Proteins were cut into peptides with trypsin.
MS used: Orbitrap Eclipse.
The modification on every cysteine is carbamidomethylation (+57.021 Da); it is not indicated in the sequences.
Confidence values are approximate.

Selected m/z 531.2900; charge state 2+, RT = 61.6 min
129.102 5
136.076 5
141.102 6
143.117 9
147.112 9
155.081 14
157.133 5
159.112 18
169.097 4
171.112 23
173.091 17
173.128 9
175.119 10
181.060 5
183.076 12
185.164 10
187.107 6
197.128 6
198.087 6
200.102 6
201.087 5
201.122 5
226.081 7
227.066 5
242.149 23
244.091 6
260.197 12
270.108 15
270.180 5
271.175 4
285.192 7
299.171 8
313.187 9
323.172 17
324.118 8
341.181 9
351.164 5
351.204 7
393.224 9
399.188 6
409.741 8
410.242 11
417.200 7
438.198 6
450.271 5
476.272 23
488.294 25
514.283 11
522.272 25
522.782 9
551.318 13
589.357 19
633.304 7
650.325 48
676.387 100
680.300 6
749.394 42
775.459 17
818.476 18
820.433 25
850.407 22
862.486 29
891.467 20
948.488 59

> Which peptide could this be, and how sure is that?
IGAAVQEAFR
Chance of being right: 0.99

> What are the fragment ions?
175.119  y(1)
393.224  y(3)
650.325  y(5)
749.394  y(6)
820.433  y(7)
891.467  y(8)
948.488  y(9)
171.112  b(2)
242.149  b(3)
313.187  b(4)
633.304  y(5)-NH3
143.117  a(2)
285.192  a(4)
522.782  precursor-NH3²⁺
200.102  int. GAA
299.171  int. AVQ

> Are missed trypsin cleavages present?
No.

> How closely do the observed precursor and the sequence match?
The calculated m/z comes out at 531.2905, for an error of -1.0 ppm.

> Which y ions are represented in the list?
y1, y3, y5, y6, y7, y8 and y9.

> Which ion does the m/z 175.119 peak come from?
The annotation at m/z 175.119 is y(1), which stands for the last residue (R), charge 1+.